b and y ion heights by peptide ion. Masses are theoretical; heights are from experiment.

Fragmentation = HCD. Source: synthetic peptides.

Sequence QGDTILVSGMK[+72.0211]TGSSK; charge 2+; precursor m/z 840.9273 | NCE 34
147.113 (8) y1+
186.087 (5) b2+
234.145 (5) y2+
301.114 (14) b3+
321.177 (3) y3+
378.198 (17) y4+
402.162 (14) b4+
479.246 (32) y5+
515.246 (7) b5+
628.330 (5) b6+
679.362 (20) y6+
810.403 (9) y7+
867.424 (30) y8+
954.456 (100) y9+
1053.525 (65) y10+
1166.609 (68) y11+
1279.693 (12) y12+
1380.740 (5) y13+
1495.767 (3) y14+
1552.789 (3) y15+

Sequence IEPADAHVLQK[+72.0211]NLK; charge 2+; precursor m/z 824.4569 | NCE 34
147.113 (19) y1+
243.134 (22) b2+
260.197 (9) y2+
340.187 (3) b3+
374.240 (11) y3+
411.224 (2) b4+
526.317 (8) y8++
561.835 (8) y9++
574.356 (16) y4+
597.288 (2) b6+
619.349 (11) y10++
654.867 (7) y11++
702.414 (17) y5+
703.394 (100) y12++
734.347 (7) b7+
767.915 (6) y13++
815.499 (45) y6+
833.415 (9) b8+
914.567 (33) y7+
946.499 (3) b9+
1051.626 (26) y8+
1122.663 (17) y9+
1237.690 (14) y10+
1274.674 (2) b11+
1308.727 (9) y11+
1388.717 (5) b12+
1405.780 (26) y12+

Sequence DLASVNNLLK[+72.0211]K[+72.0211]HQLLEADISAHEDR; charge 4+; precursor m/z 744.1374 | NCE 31
175.119 (70) y1+
229.118 (100) b2+
278.627 (11) y4++
290.146 (8) y2+
300.155 (31) b3+
314.146 (1) y5++
357.662 (17) y6++
387.187 (15) b4+
419.188 (1) y3+
556.247 (12) y4+
627.284 (14) y5+
684.841 (4) y12++
714.317 (24) y6+
716.375 (9) y17+++
716.383 (9) b18+++
739.404 (12) b12++
748.871 (6) y13++
754.069 (6) y18+++
827.401 (11) y7+
852.454 (1) b22+++
895.468 (2) b23+++
942.428 (14) y8+
1013.465 (34) y9+
1017.516 (39) y16++
1074.058 (18) y17++
1074.071 (18) b18++
1130.600 (13) y18++
1130.613 (13) b19++
1140.626 (2) b10+
1142.507 (3) y10+
1187.622 (3) y19++
1244.643 (2) y20++
1255.591 (9) y11+
1496.734 (5) y13+

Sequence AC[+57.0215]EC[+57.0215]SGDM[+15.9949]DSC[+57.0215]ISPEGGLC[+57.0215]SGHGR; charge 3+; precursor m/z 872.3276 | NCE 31
175.119 (43) y1+
232.140 (64) y2+
369.199 (17) y3+
422.198 (7) y8++
426.221 (68) y4+
450.709 (15) y9++
513.253 (100) y5+
843.389 (46) y8+
844.859 (30) y16++
900.410 (46) y9+
1004.401 (13) y19++
1688.712 (10) y16+

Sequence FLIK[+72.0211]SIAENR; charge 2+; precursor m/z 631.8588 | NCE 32
175.119 (31) y1+
261.160 (80) b2+
289.162 (17) y2+
374.244 (7) b3+
418.204 (14) y3+
423.260 (1) b7++
445.241 (11) y7++
489.242 (28) y4+
501.783 (12) y8++
558.325 (1) y9++
574.360 (3) b4+
602.326 (28) y5+
661.392 (1) b5+
689.358 (98) y6+
845.513 (1) b7+
889.474 (100) y7+
1002.558 (52) y8+
1115.642 (2) y9+

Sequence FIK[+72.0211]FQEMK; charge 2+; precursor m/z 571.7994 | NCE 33
147.113 (12) y1+
261.160 (8) b2+
278.153 (16) y2+
407.196 (10) y3+
441.723 (6) y6++
461.276 (12) b3+
498.265 (4) y7++
535.254 (14) y4+
608.344 (1) b4+
682.323 (50) y5+
736.403 (1) b5+
882.439 (100) y6+
995.523 (12) y7+

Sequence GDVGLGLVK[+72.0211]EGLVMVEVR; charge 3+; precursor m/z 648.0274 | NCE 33
173.056 (4) b2+
175.119 (100) y1+
272.124 (72) b3+
329.146 (19) b4+
442.230 (57) b5+
499.251 (15) b6+
612.335 (18) b7+
711.404 (9) b8+
1231.672 (18) y10+

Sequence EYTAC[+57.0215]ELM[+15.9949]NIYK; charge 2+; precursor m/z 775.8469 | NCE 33
147.113 (48) y1+
293.113 (68) b2+
310.176 (100) y2+
394.161 (19) b3+
423.260 (15) y3+
465.198 (3) b4+
537.303 (50) y4+
684.339 (55) y5+
797.423 (54) y6+
926.465 (63) y7+

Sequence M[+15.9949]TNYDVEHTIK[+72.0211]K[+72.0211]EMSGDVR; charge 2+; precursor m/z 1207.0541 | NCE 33
175.119 (12) y1+
249.090 (13) b2+
274.187 (100) y2+
363.133 (9) b3+
446.236 (5) y4+
526.197 (4) b4+
533.268 (6) y5+
641.224 (10) b5+
664.308 (13) y6+
740.292 (4) b6+
772.891 (11) y12++
793.351 (18) y7+
837.412 (4) y13++
886.946 (9) y14++
944.459 (3) y15++
993.467 (31) y8+
1006.393 (5) b8+
1025.991 (6) y16++
1083.013 (6) y17++
1107.441 (5) b9+
1133.536 (4) y18++
1193.583 (35) y9+
1306.667 (22) y10+
1407.715 (39) y11+
1420.641 (5) b11+
1544.774 (33) y12+
1673.816 (22) y13+
1772.885 (7) y14+
1887.912 (4) y15+

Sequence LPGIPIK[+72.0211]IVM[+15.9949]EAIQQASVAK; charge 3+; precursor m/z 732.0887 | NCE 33
147.113 (43) y1+
211.144 (39) b2+
218.150 (34) y2+
268.166 (66) b3+
317.218 (18) y3+
381.250 (36) b4+
396.255 (59) b7++
404.250 (34) y4+
452.797 (35) b8++
475.287 (55) y5+
478.302 (19) b5+
575.849 (19) b10++
591.386 (31) b6+
603.346 (49) y6+
640.370 (17) b11++
731.405 (97) y7+
732.431 (45) b13++
791.503 (84) b7+
844.489 (100) y8+
904.587 (97) b8+
915.526 (50) y9+
1003.655 (62) b9+
1044.568 (59) y10+
1191.604 (43) y11+
1290.672 (20) y12+
1350.770 (18) b12+

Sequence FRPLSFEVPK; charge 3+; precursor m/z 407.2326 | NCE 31
147.113 (76) y1+
152.592 (1) b2++
244.166 (100) y2+
301.176 (30) b5++
304.177 (26) b2+
310.176 (3) y5++
343.234 (15) y3+
374.711 (3) b6++
439.232 (4) b7++
458.761 (5) y8++
472.277 (14) y4+
514.314 (15) b4+
601.346 (21) b5+
619.345 (25) y5+
706.377 (9) y6+
748.414 (10) b6+